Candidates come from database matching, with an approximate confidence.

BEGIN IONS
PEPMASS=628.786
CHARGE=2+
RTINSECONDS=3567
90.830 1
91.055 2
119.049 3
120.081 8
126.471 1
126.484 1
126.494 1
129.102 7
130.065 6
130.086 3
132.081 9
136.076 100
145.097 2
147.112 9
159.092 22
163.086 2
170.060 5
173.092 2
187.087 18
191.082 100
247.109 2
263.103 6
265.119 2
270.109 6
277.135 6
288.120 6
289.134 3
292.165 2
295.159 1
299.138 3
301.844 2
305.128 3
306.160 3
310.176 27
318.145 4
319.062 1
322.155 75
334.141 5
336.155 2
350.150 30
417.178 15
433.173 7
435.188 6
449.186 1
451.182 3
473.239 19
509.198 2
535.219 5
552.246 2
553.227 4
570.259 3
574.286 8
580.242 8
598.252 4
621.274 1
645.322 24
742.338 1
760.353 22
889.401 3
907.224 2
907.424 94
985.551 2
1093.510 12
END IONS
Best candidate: YWFDATYYK (99%)
Chemical formula: C64H77N11O16
Monoisotopic mass: 1255.5550 Da
Bond coverage: 8 of 8
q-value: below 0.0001
Taxon: Sordaria macrospora
Measured neutral mass: 1255.557 Da
Residues whose order the peaks leave open: none
Fragment ions: imm. F = 120.081, y1-H2O = 129.102, y1-NH3 = 130.086, imm. Y = 136.076, internal AT-CO = 145.097, y1 = 147.112, imm. W = 159.092, internal AT = 173.092, internal TY-H2O = 247.109, internal FD = 263.103, internal TY = 265.119, internal DAT-H2O = 270.109, internal DAT = 288.120, y2-H2O = 292.165, y2 = 310.176, internal ATY-H2O = 318.145, a2 = 322.155, internal FDA = 334.141, internal ATY = 336.155, b2 = 350.150, internal FDAT = 435.188, internal DATY = 451.182, y3 = 473.239, y4 = 574.286, y5 = 645.322, y6-H2O = 742.338, y6 = 760.353, y7-H2O = 889.401, y7 = 907.424, y8 = 1093.510

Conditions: The sample is from Sordaria macrospora. Experimental condition: strain: R19027 (wild type); genotype: wild type; genome: PRJNA391581; material: mycelium; time: 7 days; medium: BMM liquid medium; method: trypsin digestion, pH 8. For digestion, trypsin was used.